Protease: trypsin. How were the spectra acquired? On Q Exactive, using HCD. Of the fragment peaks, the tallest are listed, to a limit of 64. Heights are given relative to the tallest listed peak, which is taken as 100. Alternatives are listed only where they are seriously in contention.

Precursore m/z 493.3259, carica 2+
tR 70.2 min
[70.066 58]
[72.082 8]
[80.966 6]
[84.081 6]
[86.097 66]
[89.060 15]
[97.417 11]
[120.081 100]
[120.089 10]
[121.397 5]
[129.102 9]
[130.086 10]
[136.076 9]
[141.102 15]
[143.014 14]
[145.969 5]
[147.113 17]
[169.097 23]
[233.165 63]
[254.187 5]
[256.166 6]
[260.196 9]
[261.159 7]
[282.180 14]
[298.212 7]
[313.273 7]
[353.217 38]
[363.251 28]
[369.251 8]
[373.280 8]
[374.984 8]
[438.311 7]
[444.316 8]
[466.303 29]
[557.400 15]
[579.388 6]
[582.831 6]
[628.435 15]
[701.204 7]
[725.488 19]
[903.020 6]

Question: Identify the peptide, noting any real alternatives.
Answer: FLPAIALIK
ID confidence: 99%

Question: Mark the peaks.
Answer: 70.066: imm P; 84.081: imm K-NH3; 86.097: imm L/I; 120.081: imm F; 129.102: y1-H2O; 130.086: y1-NH3; 141.102: int. PA-CO; 147.113: y1; 169.097: int. PA; 233.165: a2; 256.166: int. AIA; 260.196: y2; 261.159: b2; 282.180: int. LPA; 298.212: int. IAL; 353.217: int. PAIA; 363.251: y7^2; 369.251: int. AIAL; 373.280: y3; 444.316: y4; 466.303: int. PAIAL; 557.400: y5; 579.388: int. PAIALI; 628.435: y6; 725.488: y7